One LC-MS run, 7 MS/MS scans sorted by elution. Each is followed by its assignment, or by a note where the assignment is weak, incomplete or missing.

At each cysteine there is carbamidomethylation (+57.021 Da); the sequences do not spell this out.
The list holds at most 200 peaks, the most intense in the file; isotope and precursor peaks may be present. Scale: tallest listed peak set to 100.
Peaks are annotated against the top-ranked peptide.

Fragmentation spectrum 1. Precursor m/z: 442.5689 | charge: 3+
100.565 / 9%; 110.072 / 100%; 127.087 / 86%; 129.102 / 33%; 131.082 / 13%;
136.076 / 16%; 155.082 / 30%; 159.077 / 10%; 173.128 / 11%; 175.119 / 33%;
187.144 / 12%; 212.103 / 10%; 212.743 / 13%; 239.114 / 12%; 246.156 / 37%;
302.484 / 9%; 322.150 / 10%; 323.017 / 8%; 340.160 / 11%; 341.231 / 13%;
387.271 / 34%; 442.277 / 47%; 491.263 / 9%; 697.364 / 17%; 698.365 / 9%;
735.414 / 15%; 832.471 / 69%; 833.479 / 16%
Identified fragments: y1 175.12, y3 387.27, y6 735.41, y7 832.47, b2 155.08, a2 127.09, int PN 212.10, int TH 239.11, int TTH-H2O 322.15, int TTH 340.16, imm H 110.07, imm Y 136.08, y7+i 833.48
Best match: GPTTHPNAYLVR (0.90)

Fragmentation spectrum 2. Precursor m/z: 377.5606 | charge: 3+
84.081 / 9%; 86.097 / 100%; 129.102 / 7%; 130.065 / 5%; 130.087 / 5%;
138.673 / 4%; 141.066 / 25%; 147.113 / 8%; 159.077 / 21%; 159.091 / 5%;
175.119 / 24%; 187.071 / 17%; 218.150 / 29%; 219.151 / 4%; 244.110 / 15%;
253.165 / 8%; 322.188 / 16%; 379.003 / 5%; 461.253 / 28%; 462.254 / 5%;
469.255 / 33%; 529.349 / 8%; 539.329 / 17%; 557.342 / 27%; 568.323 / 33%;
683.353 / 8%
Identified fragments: y1 147.11, y2 218.15, y4 461.25, b5 557.34, y1-H2O 129.10, y1-NH3 130.09, y6-H2O(2+) 322.19, b2-NH3 253.17, b5-H2O 539.33, a5 529.35, int GW 244.11, imm K-NH3 84.08, imm L/I 86.10, imm W 159.09, y2+i 219.15, y4+i 462.25
Best match: LRLSSIGWAK (0.90)

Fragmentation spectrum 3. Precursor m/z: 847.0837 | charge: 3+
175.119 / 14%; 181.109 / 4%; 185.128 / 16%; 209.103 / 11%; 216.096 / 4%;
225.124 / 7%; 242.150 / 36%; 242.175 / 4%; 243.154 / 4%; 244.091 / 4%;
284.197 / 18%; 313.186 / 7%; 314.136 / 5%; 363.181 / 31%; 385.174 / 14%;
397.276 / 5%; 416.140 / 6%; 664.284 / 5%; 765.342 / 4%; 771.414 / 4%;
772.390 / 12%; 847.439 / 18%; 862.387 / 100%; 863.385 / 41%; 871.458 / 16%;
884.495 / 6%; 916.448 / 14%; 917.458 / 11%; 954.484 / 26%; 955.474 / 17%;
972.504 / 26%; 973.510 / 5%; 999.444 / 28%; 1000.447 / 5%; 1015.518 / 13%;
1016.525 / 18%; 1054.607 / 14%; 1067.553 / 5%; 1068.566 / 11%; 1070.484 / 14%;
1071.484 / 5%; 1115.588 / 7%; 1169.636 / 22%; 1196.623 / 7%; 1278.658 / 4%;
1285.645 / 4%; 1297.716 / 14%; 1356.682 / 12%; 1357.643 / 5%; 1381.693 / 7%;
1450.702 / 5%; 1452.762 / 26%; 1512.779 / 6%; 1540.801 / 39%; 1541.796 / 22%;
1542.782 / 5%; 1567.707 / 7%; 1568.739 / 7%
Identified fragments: y1 175.12, y3 363.18, y5 664.28, y6 765.34, y7 862.39, y8 999.44, y9 1070.48, y14 1567.71, b7 772.39, b8 871.46, b9 972.50, b12 1285.65, b13 1356.68, b15 1540.80, b9-H2O 954.48, b9-NH3 955.47, int AH-CO 181.11, int AH 209.10, int PSE 314.14, int PSEA 385.17, y7+i 863.39, b9+i 973.51, y8+i 1000.45, y9+i 1071.48, b15+i 1541.80
Best match: SRGELTQVTPSEALAHPTWDMGR (0.99)
Another precursor seems to contribute: IAVLKDGLLQQVGSPR, charge 2, m/z 847.50; its peaks: b2 185.13, b3 284.20, y7 771.41, y8 884.50, y12 1297.72

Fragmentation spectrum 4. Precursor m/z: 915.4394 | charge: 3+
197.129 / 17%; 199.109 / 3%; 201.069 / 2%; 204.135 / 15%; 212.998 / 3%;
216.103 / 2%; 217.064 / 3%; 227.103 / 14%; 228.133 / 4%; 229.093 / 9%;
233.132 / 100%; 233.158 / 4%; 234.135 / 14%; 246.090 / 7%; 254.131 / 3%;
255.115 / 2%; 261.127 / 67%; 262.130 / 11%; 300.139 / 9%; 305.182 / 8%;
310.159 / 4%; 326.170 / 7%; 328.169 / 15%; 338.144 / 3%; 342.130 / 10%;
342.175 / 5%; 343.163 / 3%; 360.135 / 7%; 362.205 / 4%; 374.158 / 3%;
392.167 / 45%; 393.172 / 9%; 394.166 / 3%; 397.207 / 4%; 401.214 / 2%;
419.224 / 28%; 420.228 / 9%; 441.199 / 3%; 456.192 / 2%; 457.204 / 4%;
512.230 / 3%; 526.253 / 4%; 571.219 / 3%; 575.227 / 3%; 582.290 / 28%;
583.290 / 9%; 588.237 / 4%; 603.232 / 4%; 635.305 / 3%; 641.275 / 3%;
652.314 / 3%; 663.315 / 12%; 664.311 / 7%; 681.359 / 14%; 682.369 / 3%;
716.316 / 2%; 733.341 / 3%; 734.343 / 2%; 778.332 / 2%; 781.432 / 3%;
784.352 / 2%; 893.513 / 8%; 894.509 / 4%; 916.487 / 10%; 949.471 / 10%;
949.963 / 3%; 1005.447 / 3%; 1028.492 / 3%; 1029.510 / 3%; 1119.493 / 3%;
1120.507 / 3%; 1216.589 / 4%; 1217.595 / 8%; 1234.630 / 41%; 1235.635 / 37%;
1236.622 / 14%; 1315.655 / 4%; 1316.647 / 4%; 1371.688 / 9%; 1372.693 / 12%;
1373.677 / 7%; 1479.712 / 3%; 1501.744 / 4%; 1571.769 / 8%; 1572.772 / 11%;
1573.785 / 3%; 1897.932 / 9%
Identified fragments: y2 204.14, y3 305.18, y4 362.21, y5 419.22, y6 582.29, y7 681.36, y9 893.51, y12 1234.63, y13 1371.69, y15 1571.77, b2 261.13, b3 392.17, b6 733.34, y5-H2O 401.21, y12-NH3 1217.60, b2-CH4SO 197.13, b3-CH4SO 328.17, b3-H2O 374.16, b5-NH3 603.23, b6-NH3 716.32, a2 233.13, int PE-CO 199.11, int PE 227.10, int NL 228.13, int NN 229.09, int MN 246.09, int LDP 326.17, int AEH 338.14, int DPE 342.13, int NNL 342.18, int NLD 343.16, int MNN 360.14, int PEVA 397.21, int DPEV 441.20, int NNLD 457.20, int PEVAE 526.25, a2+i 234.14, b2+i 262.13, b3+i 393.17, y5+i 420.23, y6+i 583.29, y7+i 682.37, b6+i 734.34, y9+i 894.51, y12+i 1235.64, y13+i 1372.69, y15+i 1572.77, y15+2i 1573.79
Best match: M[Oxidation]LMNNLDPEVAEHPEDLVVYGGTGK (0.98)

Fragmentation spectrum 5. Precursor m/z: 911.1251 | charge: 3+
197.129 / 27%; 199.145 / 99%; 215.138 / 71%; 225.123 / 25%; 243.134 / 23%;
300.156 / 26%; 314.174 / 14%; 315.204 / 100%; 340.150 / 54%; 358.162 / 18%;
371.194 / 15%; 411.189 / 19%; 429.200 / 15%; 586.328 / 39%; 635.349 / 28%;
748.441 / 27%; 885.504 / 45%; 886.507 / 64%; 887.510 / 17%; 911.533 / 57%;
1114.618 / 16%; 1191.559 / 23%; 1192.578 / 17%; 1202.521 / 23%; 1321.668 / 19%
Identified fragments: y5 635.35, y6 748.44, b2 243.13, b3 358.16, b4 429.20, b2-H2O 225.12, b3-H2O 340.15, b4-H2O 411.19, a2 215.14, int LDA 300.16
Best match: ELDALFDELDLHGDATIDLPYVTR (0.60)

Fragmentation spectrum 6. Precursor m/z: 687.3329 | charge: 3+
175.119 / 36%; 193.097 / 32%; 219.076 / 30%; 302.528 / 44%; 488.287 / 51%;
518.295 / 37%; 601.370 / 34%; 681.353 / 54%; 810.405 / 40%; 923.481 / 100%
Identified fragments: y1 175.12, y4 518.30, y5 681.35, y6 810.41, y7 923.48, a2 219.08
Best match: DMAM[Oxidation]QFLGQVLEYTLER (0.50) / DM[Oxidation]AMQFLGQVLEYTLER (0.40)

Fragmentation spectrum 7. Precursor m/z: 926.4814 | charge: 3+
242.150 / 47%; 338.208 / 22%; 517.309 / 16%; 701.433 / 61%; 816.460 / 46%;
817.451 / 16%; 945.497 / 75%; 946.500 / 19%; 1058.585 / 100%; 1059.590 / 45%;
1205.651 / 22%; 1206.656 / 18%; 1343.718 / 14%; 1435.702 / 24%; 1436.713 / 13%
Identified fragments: y5 517.31, y7 701.43, y8 816.46, y9 945.50, y10 1058.59, y11 1205.65, b3 338.21, b13 1435.70, int LQ 242.15, y9+i 946.50, y10+i 1059.59, y11+i 1206.66, b13+i 1436.71
Best match: [Gln->pyro-Glu]-QILQGDDIADRVQHFIEDAISGVVR (0.90)

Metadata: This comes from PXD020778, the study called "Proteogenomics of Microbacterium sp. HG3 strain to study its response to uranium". Sample: Microbacterium sp. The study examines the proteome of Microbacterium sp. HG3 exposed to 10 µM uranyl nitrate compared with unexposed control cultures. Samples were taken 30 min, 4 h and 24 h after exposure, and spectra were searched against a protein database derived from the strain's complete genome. Sample details: strain: HG3. Protein digestion was performed with trypsin. Instrument | Q Exactive HF.